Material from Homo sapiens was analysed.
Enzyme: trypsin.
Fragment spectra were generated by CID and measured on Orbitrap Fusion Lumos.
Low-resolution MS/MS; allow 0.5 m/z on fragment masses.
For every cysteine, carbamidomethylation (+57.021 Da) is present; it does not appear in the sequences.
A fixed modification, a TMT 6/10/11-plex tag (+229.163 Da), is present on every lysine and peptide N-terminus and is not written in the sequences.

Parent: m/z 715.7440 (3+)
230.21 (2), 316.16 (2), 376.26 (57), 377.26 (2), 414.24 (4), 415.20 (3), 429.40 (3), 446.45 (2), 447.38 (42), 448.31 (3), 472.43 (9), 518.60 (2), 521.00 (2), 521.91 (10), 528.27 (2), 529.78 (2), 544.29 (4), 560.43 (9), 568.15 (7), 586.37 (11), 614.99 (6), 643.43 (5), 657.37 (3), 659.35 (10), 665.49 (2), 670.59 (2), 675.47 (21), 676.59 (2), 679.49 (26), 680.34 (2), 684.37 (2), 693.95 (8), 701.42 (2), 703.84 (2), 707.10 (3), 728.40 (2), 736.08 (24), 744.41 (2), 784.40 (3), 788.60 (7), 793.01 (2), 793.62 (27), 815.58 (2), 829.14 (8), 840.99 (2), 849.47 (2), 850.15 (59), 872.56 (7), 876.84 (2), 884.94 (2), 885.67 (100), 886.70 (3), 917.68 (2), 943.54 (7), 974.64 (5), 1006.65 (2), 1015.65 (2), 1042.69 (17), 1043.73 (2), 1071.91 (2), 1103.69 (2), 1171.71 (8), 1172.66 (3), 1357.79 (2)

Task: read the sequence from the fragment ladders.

The precursor appears at m/z 715.7440 with charge 3+; its neutral mass is 2144.210 Da.

The y series is read from the C-terminus and starts from water plus a proton (19.018):
y1 376.26: +357.24 = K(+229.16)
y2 447.38: +71.12 = A
y3 560.43: +113.05 = L/I
y4 675.47: +115.04 = D
y5 788.60: +113.13 = L/I
y6 917.68: +129.08 = E
y7 974.64: +56.96 = G
y8 1103.69: +129.05 = E
From the final y ion to the full peptide (MH+): 1041.53 = an open gap

Beginning at a proton (1.007), read the b ions from the N-terminus:
b2 414.24: +413.23 = possibly A + L/I, or P + S, after taking off the terminal +229.16 (order not shown)
b4 643.43: +229.19 = possibly D + N, or Q + T (order not shown)
b6 872.56: +229.13 = possibly D + N, or Q + T (order not shown)
b7 943.54: +70.98 = A
b8 1042.69: +99.15 = V
b9 1171.71: +129.02 = E
b 1357.79: +186.08 = possibly W, or A + D, or E + G, or S + V (order not shown)

Together the steps give (413.23 Da)(229.19 Da)(229.13 Da)AVEGELDLAK, with each open stretch written as its mass. L stands for leucine or isoleucine, which have the same mass.

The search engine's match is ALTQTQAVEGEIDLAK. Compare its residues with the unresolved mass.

(tmt)-AL weighs 413.284, for the gap of 413.23.
TQ weighs 229.106, for the gap of 229.19.
TQ weighs 229.106, for the gap of 229.13.
Peptide mass: 2144.209 Da (calculated).

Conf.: 0.99
What each peak is: {"376.26": "y1", "377.26": "y1 iso1", "414.24": "b2", "429.40": "y2-H2O", "447.38": "y2", "448.31": "y2 iso1", "472.43": "b7(2+)", "521.91": "b8(2+)", "560.43": "y3", "586.37": "b9(2+)", "614.99": "b10(2+)", "643.43": "b4", "657.37": "y4-H2O", "670.59": "b11-H2O(2+)", "675.47": "y4", "676.59": "y4 iso1", "679.49": "b11(2+)", "701.42": "y11(2+)", "736.08": "b12(2+)", "788.60": "y5", "793.62": "b13(2+)", "840.99": "b14-H2O(2+)", "850.15": "b14(2+)", "872.56": "b6", "885.67": "b15(2+)", "917.68": "y6", "943.54": "b7", "974.64": "y7", "1042.69": "b8", "1043.73": "b8 iso1", "1103.69": "y8", "1171.71": "b9", "1172.66": "b9 iso1", "1357.79": "b11"}